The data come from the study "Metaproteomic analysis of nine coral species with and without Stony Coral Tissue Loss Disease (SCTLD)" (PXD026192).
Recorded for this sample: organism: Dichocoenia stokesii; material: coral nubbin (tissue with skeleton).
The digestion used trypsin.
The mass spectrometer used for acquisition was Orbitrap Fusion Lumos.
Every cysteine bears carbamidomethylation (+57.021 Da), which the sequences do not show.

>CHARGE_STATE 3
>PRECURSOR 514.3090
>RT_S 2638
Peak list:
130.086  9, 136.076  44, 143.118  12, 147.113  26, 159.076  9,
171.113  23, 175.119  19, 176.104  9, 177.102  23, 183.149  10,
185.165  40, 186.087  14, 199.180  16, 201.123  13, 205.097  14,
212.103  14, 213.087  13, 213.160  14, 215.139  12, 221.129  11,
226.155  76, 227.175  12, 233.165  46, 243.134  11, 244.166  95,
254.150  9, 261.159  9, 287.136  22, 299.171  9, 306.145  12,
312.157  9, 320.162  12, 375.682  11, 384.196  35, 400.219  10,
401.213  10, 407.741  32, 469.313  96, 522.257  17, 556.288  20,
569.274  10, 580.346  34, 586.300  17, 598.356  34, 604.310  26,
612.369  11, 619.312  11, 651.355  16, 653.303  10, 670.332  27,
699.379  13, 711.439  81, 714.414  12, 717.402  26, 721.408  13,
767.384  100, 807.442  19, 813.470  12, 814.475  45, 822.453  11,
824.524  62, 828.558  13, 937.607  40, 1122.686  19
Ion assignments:
mz,ion
147.11,y1 +K
244.17,y2 +P
469.31,y4 +PK
598.36,y5 +E
711.44,y6 +I
824.52,y7 +L
937.61,y8 +L
1122.69,y10 +GQ
612.37,y11++ +T
714.41,y13++ +GF
171.11,b2 +IG
604.31,b6
130.09,y1-NH3
226.16,y2-H2O
580.35,y5-H2O
586.30,b6-H2O
699.38,b7-H2O
143.12,a2
159.08,int TG
177.10,int GF-CO
186.09,int GQ
199.18,int LL-CO
205.10,int GF
215.14,int IE-CO
227.18,int LL
243.13,int IE
287.14,int TGQ
299.17,int GQL
306.15,int GFT
400.22,int TGQL
Likeliest peptide: IGFTGQLLIEPKPK
ID confidence: 0.99
Modified residues: none; Formula: C73H121N17O19; Theoretical neutral mass: 1539.9025 Da; Explained intensity: 54%; Cleavages seen: 11 of 13; Neutral mass: 1539.905 Da; Residues the ladder does not order: G5-Q6, P11-K12